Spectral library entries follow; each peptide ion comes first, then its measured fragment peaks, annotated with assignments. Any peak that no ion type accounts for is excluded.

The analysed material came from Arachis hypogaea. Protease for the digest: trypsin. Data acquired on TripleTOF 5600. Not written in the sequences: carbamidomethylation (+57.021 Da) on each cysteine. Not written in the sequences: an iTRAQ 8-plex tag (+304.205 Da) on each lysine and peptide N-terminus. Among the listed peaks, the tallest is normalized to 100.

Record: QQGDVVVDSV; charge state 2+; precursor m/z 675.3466
187.108, 10 = y(2)-H2O+
205.119, 23 = y(2)+
302.135, 14 = y(3)-H2O+
305.213, 11 = tag ion
314.168, 8 = int. DVV
433.268, 37 = b(1)+
561.331, 12 = b(2)+
732.356, 8 = y(7)+
733.374, 100 = b(4)+
804.450, 14 = a(5)+
832.441, 52 = b(5)+
931.498, 17 = b(6)+
1030.559, 14 = b(7)+
1145.560, 15 = b(8)+
Confidence in the match: secure

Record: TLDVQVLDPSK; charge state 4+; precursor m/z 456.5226
305.208, 54 = tag ion
318.203, 7 = y(3)++
343.164, 10 = int. DVQ
406.268, 17 = b(1)+
451.313, 37 = y(1)+
501.324, 8 = b(2)-H2O+
519.336, 25 = b(2)+
538.348, 31 = y(2)+
616.361, 11 = b(3)-H2O+
617.391, 7 = y(3)-H2O+
634.365, 100 = b(3)+
635.400, 39 = y(3)+
709.390, 7 = y(10)++
733.454, 12 = b(4)+
861.501, 16 = b(5)+
Confidence in the match: secure